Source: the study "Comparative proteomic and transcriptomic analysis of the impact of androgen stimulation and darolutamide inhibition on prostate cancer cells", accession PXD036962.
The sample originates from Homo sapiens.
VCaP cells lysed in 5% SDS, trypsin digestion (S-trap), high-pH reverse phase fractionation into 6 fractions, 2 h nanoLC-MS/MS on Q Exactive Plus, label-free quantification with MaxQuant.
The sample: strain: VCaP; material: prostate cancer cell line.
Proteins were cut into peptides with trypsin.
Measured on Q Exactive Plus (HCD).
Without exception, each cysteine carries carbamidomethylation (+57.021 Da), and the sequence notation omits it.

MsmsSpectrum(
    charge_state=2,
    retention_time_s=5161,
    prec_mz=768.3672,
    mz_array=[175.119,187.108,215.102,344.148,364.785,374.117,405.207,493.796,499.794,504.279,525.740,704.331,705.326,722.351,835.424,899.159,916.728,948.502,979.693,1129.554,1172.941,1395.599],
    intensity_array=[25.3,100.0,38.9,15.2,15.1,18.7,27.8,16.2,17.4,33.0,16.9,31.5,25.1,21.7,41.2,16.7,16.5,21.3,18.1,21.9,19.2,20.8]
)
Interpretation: DVEDEILW[Dioxidation]VTER
Confidence in the match: 90%
Molecular formula: C66H102N16O26
Matched intensity: 69%
Bond coverage: 8 of 11
Source protein: Spectrin beta chain, non-erythrocytic 2 (SPTBN2, O15020)
Location: 1496-1507
Species: Homo sapiens
Order not fixed by the main ion series: D1-V2, D4-E5, T10-E11
Annotated peaks: 175.119 y1; 405.207 y3; 504.279 y4; 722.351 y5; 835.424 y6; 948.502 y7; 215.102 b2; 344.148 b3; 704.331 y5-18; 705.326 y5-17; 187.108 a2; 374.117 int(EDE)